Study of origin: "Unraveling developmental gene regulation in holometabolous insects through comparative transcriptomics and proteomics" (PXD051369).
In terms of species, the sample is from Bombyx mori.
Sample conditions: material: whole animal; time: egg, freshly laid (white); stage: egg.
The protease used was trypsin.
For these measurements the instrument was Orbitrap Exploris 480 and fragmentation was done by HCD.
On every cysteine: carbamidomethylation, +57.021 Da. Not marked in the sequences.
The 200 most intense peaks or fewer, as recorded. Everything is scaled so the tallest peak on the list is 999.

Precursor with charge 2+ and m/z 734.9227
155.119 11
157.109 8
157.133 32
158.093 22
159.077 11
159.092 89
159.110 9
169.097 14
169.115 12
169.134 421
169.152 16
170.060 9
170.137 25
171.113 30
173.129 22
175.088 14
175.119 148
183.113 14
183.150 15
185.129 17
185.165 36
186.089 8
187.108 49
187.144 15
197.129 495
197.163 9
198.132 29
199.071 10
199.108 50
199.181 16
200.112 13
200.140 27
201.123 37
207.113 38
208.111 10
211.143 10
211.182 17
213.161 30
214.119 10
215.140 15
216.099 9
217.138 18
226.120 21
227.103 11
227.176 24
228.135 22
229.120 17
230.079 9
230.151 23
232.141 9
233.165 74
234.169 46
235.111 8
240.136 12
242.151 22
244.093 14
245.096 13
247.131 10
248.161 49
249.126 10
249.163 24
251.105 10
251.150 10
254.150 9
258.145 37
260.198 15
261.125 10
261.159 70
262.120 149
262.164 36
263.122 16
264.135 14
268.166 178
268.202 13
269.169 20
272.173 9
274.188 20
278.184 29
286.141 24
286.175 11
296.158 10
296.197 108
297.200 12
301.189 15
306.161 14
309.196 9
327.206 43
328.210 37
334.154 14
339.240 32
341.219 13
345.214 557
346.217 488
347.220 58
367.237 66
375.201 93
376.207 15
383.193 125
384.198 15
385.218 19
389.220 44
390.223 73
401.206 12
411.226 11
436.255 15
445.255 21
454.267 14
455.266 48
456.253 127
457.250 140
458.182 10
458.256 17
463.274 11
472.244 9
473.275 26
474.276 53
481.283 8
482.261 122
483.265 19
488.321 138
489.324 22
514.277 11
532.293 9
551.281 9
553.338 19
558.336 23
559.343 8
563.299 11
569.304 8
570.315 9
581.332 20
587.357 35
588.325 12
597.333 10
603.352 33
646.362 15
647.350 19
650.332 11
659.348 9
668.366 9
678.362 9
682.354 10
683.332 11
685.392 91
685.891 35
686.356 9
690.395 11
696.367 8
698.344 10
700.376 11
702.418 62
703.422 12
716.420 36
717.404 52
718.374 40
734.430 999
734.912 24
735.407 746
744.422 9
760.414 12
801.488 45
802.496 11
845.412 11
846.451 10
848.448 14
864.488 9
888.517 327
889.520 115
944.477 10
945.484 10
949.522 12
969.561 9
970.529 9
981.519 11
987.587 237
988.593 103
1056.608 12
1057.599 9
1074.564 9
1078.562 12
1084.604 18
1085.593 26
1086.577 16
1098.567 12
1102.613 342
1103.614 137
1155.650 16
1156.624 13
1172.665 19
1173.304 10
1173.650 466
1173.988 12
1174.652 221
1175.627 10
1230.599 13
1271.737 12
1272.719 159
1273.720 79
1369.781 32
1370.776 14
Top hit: VPVAN(+0.98)VSVVDLTVR 99%
Mods: deamidation on N5; Chemical formula: C65H113N17O21; Calculated monoisotopic mass: 1467.8297 Da; Precursor mass error: +0.8 ppm; Bond coverage: 12 of 13; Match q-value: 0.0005; Precursor neutral mass: 1467.831 Da; Residues whose order the peaks leave open: L11-T12
What each peak is: 157.109 is y1-H2O, 158.093 is y1-NH3, 169.097 is internal-VS-H2O, 169.134 is a2, 170.137 is a2 isotope, 171.113 is internal-VA, 173.129 is internal-TV-CO, 175.119 is y1, 183.113 is internal-TV-H2O, 187.108 is internal-VS, 187.144 is internal-LT-CO, 197.129 is b2, 198.132 is b2 isotope, 201.123 is internal-TV, 215.140 is internal-LT, 229.120 is internal-DL, 268.166 is internal-PVA, 268.202 is a3, 269.169 is internal-PVA isotope, 274.188 is y2, 278.184 is b3-H2O, 286.141 is internal-VAN(+0.98), 286.175 is internal-VSV, 296.197 is b3, 297.200 is b3 isotope, 339.240 is a4, 367.237 is b4, 383.193 is internal-PVAN(+0.98), 384.198 is internal-PVAN(+0.98) isotope, 401.206 is internal-N(+0.98)VSV, 436.255 is y8-NH3++, 454.267 is a5, 482.261 is b5, 483.265 is b5 isotope, 488.321 is y4, 489.324 is y4 isotope, 553.338 is a6, 581.332 is b6, 603.352 is y5, 668.366 is b7, 685.392 is y13++, 685.891 is y13++ isotope, 702.418 is y6, 703.422 is y6 isotope, 801.488 is y7, 802.496 is y7 isotope, 888.517 is y8, 889.520 is y8 isotope, 981.519 is b10, 987.587 is y9, 988.593 is y9 isotope, 1084.604 is y10-H2O, 1085.593 is y10-NH3, 1102.613 is y10, 1103.614 is y10 isotope, 1155.650 is y11-H2O, 1156.624 is y11-NH3, 1173.650 is y11, 1174.652 is y11 isotope, 1272.719 is y12, 1273.720 is y12 isotope, 1369.781 is y13, 1370.776 is y13 isotope